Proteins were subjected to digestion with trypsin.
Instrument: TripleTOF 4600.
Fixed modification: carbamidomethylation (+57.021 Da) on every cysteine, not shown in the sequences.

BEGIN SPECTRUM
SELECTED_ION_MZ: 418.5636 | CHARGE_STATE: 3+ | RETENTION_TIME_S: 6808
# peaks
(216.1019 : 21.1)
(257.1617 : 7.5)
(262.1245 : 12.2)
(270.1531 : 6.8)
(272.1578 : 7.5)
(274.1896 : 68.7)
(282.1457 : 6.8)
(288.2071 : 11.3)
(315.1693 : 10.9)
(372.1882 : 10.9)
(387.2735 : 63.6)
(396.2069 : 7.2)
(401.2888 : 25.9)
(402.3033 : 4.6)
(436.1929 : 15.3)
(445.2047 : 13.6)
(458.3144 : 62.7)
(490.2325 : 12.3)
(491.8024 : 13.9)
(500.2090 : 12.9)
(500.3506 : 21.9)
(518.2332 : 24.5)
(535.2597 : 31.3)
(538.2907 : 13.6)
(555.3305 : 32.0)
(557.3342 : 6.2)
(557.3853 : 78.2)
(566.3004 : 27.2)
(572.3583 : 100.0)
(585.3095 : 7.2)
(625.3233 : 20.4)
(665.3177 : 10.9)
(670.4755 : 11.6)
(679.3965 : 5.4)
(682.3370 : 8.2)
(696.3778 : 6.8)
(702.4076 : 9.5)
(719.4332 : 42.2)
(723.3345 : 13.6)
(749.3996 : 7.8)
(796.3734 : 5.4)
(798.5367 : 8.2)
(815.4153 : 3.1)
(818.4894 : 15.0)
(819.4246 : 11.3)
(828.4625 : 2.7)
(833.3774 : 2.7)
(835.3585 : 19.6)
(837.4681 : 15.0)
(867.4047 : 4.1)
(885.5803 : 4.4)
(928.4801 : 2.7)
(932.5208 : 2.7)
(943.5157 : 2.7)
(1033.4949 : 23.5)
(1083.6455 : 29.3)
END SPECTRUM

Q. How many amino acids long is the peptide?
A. Residue count: 11.

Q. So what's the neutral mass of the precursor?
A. 1252.669 Da, obtained as 3 × (m/z − 1.00728).

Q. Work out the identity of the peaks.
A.
274.1896: y2
387.2735: y3
458.3144: y4
572.3583: y5
719.4332: y6
818.4894: y7
932.5208: y8
436.1929: b4
535.2597: b5
682.3370: b6
796.3734: b7
867.4047: b8
257.1617: y2-NH3
555.3305: y5-NH3
702.4076: y6-NH3
518.2332: b5-NH3
216.1019: internal TN
315.1693: internal TNV

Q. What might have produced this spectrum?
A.
- GYTNVFNALVR, confident

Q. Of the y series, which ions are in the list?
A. y2, y3, y4, y5, y6, y7 and y8.

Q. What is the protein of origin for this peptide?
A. Mitochondrial 2-oxoglutarate/malate carrier protein (slc25a11.L, Q0IH35), residues 151 to 161; number of other genes with the same peptide: 1.